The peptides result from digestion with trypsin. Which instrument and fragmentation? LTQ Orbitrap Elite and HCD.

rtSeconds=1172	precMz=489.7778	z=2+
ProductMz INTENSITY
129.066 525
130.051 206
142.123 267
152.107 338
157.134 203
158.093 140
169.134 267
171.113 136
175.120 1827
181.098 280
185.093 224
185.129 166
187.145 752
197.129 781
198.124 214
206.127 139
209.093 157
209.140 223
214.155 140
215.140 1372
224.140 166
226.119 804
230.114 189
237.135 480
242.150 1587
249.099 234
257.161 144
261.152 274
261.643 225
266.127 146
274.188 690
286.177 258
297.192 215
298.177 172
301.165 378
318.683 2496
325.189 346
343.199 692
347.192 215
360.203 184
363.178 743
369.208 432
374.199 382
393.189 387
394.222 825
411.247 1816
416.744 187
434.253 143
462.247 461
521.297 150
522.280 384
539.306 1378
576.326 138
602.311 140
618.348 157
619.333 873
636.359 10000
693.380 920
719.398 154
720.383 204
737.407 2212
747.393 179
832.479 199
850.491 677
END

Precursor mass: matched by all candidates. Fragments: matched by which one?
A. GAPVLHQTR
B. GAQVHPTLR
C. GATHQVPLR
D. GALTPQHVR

GALTPQHVR, labeled D. The b and y ions that match come to 5 for A, 3 for B, 4 for C and 12 for D.

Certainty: 0.99
Peak labels:
- 175.120: y1
- 274.188: y2
- 411.247: y3
- 539.306: y4
- 636.359: y5
- 318.683: y5++
- 737.407: y6
- 369.208: y6++
- 850.491: y7
- 129.066: b2
- 242.150: b3
- 343.199: b4
- 158.093: y1-NH3
- 257.161: y2-NH3
- 394.222: y3-NH3
- 521.297: y4-H2O
- 522.280: y4-NH3
- 261.643: y4-NH3++
- 619.333: y5-NH3
- 719.398: y6-H2O
- 720.383: y6-NH3
- 360.203: y6-H2O++
- 832.479: y7-H2O
- 416.744: y7-H2O++
- 224.140: b3-H2O
- 325.189: b4-H2O
- 214.155: a3
- 157.134: internal AL-CO
- 185.129: internal AL
- 187.145: internal LT-CO
- 197.129: internal LT-H2O
- 198.124: internal PQ-CO
- 209.140: internal HV-CO
- 215.140: internal LT
- 226.119: internal PQ
- 237.135: internal HV
- 266.127: internal QH
- 286.177: internal ALT
- 363.178: internal PQH
- 462.247: internal PQHV